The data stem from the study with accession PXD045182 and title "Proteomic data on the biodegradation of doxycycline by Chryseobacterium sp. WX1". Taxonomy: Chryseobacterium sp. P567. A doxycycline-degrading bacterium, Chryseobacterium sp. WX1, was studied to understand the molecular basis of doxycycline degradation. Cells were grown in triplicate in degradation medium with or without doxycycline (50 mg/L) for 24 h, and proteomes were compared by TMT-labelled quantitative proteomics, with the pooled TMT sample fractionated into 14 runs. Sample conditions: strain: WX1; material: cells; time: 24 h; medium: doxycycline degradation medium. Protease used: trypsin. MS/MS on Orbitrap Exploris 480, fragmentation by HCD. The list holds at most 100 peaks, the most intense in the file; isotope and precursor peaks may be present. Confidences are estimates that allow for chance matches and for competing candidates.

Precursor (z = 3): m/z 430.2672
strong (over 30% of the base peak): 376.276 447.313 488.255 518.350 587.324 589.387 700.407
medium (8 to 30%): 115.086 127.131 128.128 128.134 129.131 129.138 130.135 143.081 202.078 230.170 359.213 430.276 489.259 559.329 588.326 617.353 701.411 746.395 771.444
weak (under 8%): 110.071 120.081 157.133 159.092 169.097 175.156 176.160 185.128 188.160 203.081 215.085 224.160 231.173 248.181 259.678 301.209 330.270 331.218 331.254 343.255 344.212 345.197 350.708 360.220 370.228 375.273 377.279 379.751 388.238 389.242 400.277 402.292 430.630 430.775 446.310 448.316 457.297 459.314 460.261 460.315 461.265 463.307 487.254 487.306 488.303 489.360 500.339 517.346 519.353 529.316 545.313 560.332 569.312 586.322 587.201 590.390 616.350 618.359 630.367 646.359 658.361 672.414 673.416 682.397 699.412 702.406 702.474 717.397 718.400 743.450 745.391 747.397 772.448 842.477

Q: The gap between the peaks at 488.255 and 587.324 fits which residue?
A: A difference of 99.069 is observed; it matches valine (V), residue mass 99.068.

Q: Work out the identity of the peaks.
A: 376.276 (y1 +K(+229.16)), 447.313 (y2 +A), 224.160 (y2^2+), 518.350 (y3 +A), 259.678 (y3^2+), 589.387 (y4 +A), 702.474 (y5 +I), 359.213 (b1 +(+229.16)-E), 488.255 (b2 +E), 587.324 (b3 +V), 700.407 (b4 +I), 771.444 (b5 +A), 842.477 (b6 +A), 500.339 (y3-H2O), 569.312 (b3-H2O), 682.397 (b4-H2O), 331.218 (a1), 460.261 (a2), 559.329 (a3), 672.414 (a4), 743.450 (a5), 115.086 (AA-CO internal), 143.081 (AA internal), 157.133 (IA-CO internal), 185.128 (IA internal), 230.170 (intact tag), 127.131 (reporter ion), 128.128 (reporter ion), 128.134 (reporter ion), 129.131 (reporter ion), 129.138 (reporter ion), 130.135 (reporter ion), 231.173 (intact tag M+1), 360.220 (b1 M+1), 377.279 (y1 M+1), 448.316 (y2 M+1), 461.265 (a2 M+1), 489.259 (b2 M+1), 519.353 (y3 M+1), 560.332 (a3 M+1), 588.326 (b3 M+1), 590.390 (y4 M+1), 673.416 (a4 M+1), 701.411 (b4 M+1), 772.448 (b5 M+1)

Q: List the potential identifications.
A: (+229.16)-EEVIAAAK(+229.16), probability 99%

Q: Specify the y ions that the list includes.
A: y1, y2, y3, y4 and y5.

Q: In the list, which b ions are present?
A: b1, b2, b3, b4, b5 and b6.